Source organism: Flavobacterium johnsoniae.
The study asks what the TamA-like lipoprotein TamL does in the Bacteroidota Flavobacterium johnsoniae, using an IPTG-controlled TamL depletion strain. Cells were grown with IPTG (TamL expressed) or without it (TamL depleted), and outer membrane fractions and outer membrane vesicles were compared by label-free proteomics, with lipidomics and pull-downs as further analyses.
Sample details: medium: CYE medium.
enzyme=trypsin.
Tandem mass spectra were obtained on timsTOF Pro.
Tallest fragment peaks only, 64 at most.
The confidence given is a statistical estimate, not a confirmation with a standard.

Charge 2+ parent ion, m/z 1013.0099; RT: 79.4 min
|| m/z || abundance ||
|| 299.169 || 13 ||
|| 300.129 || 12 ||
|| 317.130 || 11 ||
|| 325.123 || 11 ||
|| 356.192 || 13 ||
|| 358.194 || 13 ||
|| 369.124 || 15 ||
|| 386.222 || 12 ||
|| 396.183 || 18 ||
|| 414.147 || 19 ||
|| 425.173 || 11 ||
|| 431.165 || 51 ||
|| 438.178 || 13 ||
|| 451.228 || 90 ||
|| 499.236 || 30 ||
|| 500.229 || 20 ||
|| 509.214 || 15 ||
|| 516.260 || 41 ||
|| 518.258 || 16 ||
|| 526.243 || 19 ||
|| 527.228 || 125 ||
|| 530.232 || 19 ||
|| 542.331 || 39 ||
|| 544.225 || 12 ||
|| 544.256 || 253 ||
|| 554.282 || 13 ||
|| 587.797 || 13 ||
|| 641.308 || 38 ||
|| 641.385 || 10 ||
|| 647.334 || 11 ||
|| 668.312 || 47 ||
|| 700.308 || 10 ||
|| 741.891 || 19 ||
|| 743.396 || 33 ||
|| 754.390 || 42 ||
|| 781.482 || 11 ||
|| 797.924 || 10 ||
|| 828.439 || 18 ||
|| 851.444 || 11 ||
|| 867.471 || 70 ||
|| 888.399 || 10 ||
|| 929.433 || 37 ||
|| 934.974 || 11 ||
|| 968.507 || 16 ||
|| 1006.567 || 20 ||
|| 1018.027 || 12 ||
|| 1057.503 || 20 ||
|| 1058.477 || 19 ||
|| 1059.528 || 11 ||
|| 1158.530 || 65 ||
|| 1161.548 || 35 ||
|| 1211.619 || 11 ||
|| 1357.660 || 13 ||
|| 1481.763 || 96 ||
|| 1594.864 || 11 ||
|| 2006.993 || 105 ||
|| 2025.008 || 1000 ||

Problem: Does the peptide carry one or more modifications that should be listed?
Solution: The answer is no.

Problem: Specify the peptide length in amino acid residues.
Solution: Length: 18 residues.

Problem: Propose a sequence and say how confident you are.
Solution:
1. MGGANLPLITQNFNTMFR	99%

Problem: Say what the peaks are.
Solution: int. ANL 299.17, int. GGAN 300.13, b4 317.13, int. GANL 356.19, b5-NH3 414.15, b5 431.17, a6 516.26, b6-H2O 526.24, b6-NH3 527.23, b6 544.26, y4 554.28, b7 641.31, y5 668.31, b8 754.39, y13 2+ 797.92, b9 867.47, y7 929.43, b10 968.51, y8 1057.50, y9 1158.53, y12 1481.76, y13 1594.86, parent 2025.01